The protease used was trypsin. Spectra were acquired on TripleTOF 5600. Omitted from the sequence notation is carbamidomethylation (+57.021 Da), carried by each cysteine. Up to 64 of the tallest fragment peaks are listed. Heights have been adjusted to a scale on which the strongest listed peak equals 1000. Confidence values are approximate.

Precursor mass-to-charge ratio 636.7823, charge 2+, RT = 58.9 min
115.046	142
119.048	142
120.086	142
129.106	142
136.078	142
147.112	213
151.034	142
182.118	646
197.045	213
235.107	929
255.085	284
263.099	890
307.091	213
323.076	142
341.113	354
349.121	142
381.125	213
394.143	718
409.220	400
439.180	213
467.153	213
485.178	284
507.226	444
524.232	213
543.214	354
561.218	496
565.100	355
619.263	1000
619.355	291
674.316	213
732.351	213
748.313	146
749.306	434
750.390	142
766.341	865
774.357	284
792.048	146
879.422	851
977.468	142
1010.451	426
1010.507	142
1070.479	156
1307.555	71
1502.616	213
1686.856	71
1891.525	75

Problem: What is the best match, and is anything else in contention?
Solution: DFMIQGGDFDK
Confidence: almost certain, 99%
Competing matches: n/a

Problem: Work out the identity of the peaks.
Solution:
147.112	y1
235.107	a2
263.099	b2
394.143	b3
507.226	b4
524.232	y4
748.313	y7-18
749.306	y7-17
766.341	y7
879.422	y8
1010.451	y9

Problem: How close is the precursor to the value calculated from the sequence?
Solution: The calculated value is m/z 636.7819, and the resulting error is +0.6 ppm.

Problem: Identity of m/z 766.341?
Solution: m/z 766.341 is due to y7, that is, the last 7 residues (QGGDFDK), charge 1+.

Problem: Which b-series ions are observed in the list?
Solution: b2, b3 and b4.

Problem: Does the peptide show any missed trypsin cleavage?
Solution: Zero.